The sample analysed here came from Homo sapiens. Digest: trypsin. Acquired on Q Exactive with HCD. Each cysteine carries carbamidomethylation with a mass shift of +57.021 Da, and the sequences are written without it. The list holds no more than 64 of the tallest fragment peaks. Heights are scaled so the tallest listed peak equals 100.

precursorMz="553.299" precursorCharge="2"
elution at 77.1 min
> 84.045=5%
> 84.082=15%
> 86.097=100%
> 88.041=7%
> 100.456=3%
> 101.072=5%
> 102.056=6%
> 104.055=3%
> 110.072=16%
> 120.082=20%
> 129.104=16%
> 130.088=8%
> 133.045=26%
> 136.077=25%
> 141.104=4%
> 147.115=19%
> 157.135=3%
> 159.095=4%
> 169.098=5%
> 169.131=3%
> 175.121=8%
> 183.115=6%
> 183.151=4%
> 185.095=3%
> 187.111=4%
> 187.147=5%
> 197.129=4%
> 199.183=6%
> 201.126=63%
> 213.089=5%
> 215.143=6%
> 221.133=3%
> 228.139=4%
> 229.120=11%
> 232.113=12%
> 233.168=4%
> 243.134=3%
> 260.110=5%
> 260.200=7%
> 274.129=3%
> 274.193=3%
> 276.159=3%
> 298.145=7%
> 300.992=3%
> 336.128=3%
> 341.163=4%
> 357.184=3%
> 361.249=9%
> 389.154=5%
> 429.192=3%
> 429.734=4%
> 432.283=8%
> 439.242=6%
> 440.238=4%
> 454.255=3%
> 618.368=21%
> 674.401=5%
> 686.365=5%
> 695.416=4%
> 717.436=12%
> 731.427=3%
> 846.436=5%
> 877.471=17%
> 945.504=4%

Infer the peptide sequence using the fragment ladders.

The precursor at m/z 553.299 with charge 2+ has a neutral mass of 1104.583 Da.

y series from the C-terminal end, starting value H2O + H+ (19.018):
y1 147.115: +128.097 = K
y2 260.200: +113.085 = L/I
y3 361.249: +101.049 = T
y4 432.283: +71.034 = A
y5 618.368: +186.085 = W
y6 717.436: +99.068 = V
y7 877.471: +160.035 = C(+57.02)
Remaining mass between the last y ion and MH+: 228.12 = perhaps D + L/I, or E + V (order unknown)

Reading from the N-terminal end, the b series starts at a proton (1.007):
b2 229.120: +228.113 = perhaps D + L/I, or E + V, or M + P (order unknown)
b3 389.154: +160.034 = C(+57.02)

That gives [228.113]CVWATLK; these steps do not settle the rest. Leu and Ile weigh the same, so both are written L.

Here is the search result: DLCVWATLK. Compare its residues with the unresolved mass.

The gap of 228.113 is DL, calculated 228.111.
Whole peptide: calculated 1104.564 Da, measured 1104.583.

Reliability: 99%
Assignments: 147.115 y1, 260.200 y2, 361.249 y3, 432.283 y4, 618.368 y5, 717.436 y6, 877.471 y7, 439.242 y7++, 229.120 b2, 389.154 b3, 129.104 y1-H2O, 130.088 y1-NH3, 88.041 a1, 201.126 a2, 187.147 internal TL-CO, 197.129 internal TL-H2O, 215.143 internal TL, 232.113 internal CV-CO, 260.110 internal CV, 84.082 immonium K-NH3, 86.097 immonium L/I, 133.045 immonium C(cam), 159.095 immonium W